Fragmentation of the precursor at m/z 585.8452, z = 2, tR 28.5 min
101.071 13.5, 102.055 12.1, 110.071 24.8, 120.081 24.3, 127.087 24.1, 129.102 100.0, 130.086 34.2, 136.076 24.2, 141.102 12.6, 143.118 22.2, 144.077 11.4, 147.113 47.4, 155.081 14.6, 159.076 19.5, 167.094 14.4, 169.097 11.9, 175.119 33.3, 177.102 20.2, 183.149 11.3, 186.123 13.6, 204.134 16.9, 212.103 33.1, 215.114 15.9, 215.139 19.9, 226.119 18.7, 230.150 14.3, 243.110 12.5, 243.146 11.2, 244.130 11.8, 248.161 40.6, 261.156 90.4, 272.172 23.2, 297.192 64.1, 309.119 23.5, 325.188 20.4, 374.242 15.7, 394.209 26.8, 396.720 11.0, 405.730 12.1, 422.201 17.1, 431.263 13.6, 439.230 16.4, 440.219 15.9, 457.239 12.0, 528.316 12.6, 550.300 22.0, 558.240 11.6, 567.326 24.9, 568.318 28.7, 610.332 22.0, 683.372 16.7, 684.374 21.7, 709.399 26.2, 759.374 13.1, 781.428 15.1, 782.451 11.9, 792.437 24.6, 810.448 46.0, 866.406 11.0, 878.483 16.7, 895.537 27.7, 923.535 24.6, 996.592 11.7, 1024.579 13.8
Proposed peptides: {"RPE(cam)LGVTLTK": "50%", "(cam)-RPELGVTLTK": "20%"}
Fragment assignments (best match):
y1-H2O: 129.102
y1-NH3: 130.086
y1: 147.113
y2-H2O: 230.150
y2: 248.161
b7-H2O++: 396.720
b7++: 405.730
b5: 610.332
b6: 709.399
a7: 782.451
b7-H2O: 792.437
b7: 810.448
a8: 895.537
b8: 923.535
b9: 1024.579

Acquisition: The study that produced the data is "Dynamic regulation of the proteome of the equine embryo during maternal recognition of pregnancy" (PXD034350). The specimen is from Equus caballus. Conditions of this sample: material: embryo (conceptus). Protease used: trypsin. These are HCD spectra acquired on Q Exactive HF.